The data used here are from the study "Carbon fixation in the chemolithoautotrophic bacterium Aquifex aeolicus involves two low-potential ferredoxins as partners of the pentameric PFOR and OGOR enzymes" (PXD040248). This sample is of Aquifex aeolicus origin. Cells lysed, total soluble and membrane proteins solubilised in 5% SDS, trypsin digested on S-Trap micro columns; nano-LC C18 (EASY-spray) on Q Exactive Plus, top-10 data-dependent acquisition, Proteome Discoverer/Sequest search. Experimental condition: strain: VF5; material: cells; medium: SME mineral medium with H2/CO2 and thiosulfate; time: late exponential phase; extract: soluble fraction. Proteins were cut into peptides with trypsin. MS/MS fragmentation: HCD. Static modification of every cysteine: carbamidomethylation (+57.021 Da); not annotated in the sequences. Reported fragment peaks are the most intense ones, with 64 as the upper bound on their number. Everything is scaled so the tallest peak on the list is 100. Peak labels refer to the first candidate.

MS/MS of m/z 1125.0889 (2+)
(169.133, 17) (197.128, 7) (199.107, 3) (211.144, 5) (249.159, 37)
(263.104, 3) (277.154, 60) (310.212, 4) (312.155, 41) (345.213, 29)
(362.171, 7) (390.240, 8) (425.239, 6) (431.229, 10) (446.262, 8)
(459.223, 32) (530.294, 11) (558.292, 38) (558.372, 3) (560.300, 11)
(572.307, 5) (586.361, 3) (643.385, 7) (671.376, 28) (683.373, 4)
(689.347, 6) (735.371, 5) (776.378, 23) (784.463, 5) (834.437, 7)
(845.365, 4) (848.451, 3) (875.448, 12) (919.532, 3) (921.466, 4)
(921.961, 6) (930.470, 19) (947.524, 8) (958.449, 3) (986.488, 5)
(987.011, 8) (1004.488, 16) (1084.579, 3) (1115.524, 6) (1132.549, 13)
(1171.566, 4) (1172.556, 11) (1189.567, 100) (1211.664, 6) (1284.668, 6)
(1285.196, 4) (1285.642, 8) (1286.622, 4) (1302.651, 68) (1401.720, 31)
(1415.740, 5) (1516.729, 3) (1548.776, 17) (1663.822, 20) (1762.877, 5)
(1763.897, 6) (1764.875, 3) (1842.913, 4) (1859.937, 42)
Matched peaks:
345.213,y3 +PTK
446.262,y4 +T
560.300,y5 +N
689.347,y6 +E
776.378,y7 +S
875.448,y8 +V
1004.488,y9 +E
1132.549,y10 +Q
1189.567,y11 +G
1302.651,y12 +I
1401.720,y13 +V
1548.776,y14 +F
1663.822,y15 +D
1762.877,y16 +V
1859.937,y17 +P
930.470,y17(2+)
987.011,y18(2+) +L
277.154,b2 +LY
390.240,b3 +L
586.361,b5 +PV
848.451,b7 +DF
947.524,b8 +V
986.488,y9-18
1115.524,y10-17
1171.566,y11-18
1172.556,y11-17
1842.913,y17-17
921.466,y17-18(2+)
921.961,y17-17(2+)
683.373,b6-18
249.159,a2
919.532,a8
169.133,int PV-28
197.128,int PV
199.107,int TP
211.144,int LP
263.104,int DF
310.212,int LPV
312.155,int PVD
362.171,int VDF
425.239,int LPVD
459.223,int PVDF
558.292,int PVDFV
671.376,int PVDFVI
Proposed sequence: LYLPVDFVIGQEVSENTPTK
Assignment confidence: confident
Modified residues: none
Molecular formula: C103H161N23O33
Theoretical neutral mass: 2248.1627 Da
Mass error: +0.2 ppm
Protein: Phosphoglycerate kinase (pgk, O66519)
Measured neutral mass: 2248.163 Da